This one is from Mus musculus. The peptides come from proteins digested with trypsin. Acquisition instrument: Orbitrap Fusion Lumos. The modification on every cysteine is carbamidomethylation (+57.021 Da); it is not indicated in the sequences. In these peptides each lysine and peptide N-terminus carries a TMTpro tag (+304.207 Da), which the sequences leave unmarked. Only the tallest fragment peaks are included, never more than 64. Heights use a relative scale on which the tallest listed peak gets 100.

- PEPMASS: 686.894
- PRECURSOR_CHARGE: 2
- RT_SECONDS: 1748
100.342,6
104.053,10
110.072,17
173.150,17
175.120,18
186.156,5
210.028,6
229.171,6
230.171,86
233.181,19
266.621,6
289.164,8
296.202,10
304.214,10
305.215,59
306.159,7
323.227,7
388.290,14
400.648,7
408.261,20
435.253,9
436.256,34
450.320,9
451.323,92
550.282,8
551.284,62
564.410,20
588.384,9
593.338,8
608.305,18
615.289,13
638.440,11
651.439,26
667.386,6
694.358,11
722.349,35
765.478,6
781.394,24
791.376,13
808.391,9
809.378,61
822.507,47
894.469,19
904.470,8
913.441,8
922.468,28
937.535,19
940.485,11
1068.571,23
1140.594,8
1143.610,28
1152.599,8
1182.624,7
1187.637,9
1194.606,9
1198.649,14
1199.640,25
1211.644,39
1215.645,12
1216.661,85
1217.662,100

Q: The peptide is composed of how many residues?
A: Residues: 7.

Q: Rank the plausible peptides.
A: MDGNSLK, probability 99%

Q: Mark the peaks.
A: y1 451.323, y2 564.410, y3 651.439, y4 765.478, y5 822.507, y6 937.535, b1 436.256, b2 551.284, b3 608.305, b4 722.349, b5 809.378, b6 922.468, b5-H2O 791.376, a1 408.261, a4 694.358, a6 894.469, M immonium 104.053, intact tag 305.215

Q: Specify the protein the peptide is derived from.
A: G protein-regulated inducer of neurite outgrowth 1 (Gprin1, Q3UNH4), residues 106 to 112.

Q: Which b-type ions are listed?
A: b1, b2, b3, b4, b5 and b6.